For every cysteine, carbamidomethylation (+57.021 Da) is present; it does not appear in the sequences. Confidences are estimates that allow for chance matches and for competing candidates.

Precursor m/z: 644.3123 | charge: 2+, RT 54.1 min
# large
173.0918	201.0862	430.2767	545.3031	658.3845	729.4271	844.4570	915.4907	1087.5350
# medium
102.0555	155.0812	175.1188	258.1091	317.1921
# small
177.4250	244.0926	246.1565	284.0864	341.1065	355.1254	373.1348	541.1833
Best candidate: AEGDADAIDLAAR
Confidence: 99%
Calculated monoisotopic mass: 1286.6103 Da
Error: -0.2 ppm
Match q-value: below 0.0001
Peak annotations: imm(E) at 102.0555, a2 at 173.0918, y1 at 175.1188, b2 at 201.0862, GDA internal at 244.0926, y2 at 246.1565, b3 at 258.1091, y3 at 317.1921, b4-H2O at 355.1254, b4 at 373.1348, y4 at 430.2767, b6-H2O at 541.1833, y5 at 545.3031, y6 at 658.3845, y7 at 729.4271, y8 at 844.4570, y9 at 915.4907, y11 at 1087.5350

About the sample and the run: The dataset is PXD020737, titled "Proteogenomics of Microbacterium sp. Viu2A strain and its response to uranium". In terms of species, the sample is from Microbacterium sp. Sample details: strain: Viu2A. The peptides come from proteins digested with trypsin. These spectra were measured on Q Exactive HF.